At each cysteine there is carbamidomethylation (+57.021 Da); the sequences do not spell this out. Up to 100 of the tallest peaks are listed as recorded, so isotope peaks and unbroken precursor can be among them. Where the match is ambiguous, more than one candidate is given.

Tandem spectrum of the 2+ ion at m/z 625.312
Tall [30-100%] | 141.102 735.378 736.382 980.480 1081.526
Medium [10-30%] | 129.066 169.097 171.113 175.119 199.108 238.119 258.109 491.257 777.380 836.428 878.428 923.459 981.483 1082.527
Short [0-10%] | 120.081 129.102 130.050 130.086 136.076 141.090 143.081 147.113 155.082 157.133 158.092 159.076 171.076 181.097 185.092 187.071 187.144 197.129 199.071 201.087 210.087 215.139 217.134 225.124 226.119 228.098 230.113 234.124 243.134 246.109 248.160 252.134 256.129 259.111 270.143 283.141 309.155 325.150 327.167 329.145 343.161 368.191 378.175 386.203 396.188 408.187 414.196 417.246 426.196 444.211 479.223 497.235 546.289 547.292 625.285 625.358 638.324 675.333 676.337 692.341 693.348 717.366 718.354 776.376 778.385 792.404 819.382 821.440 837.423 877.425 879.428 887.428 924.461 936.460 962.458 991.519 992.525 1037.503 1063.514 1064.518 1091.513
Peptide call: APTGSTPFGSATR (99%)
Modifications: none; Chemical formula: C53H84N16O19; Calculated mass: 1248.6099 Da; Matched intensity: 65%; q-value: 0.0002; Observed mass: 1248.609 Da; Stretches of unproven order: A1-P2, G9-T12
Peak identities:
immonium F: 120.08
a2: 141.10
y1-NH3: 158.09
internal TG: 159.08
b2: 169.10
internal PT-CO: 171.11
y1: 175.12
internal PT-H2O: 181.10
internal PT: 199.11
internal TGS-H2O: 228.10
internal PTG-H2O: 238.12
internal TGS: 246.11
b3-H2O: 252.13
internal PTG: 256.13
b3: 270.14
b4-H2O: 309.16
b4: 327.17
internal PTGS: 343.16
y7 2+: 368.19
a5: 386.20
b5-H2O: 396.19
b5: 414.20
internal PTGST: 444.21
y5: 491.26
b6-H2O: 497.24
y6: 638.32
y7-H2O: 717.37
y7-NH3: 718.35
y7: 735.38
y7 M+1: 736.38
y8: 836.43
y9: 923.46
y9 M+1: 924.46
y10: 980.48
y10 M+1: 981.48
y11-H2O: 1063.51
y11-H2O M+1: 1064.52
y11: 1081.53
y11 M+1: 1082.53

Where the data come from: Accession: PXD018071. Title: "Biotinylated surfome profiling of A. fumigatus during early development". Material from Aspergillus fumigatus CEA10 was analysed. Sample conditions: strain: CEA10; extract: SDS buffer extract. Protease used: trypsin. The instrument was Q Exactive HF.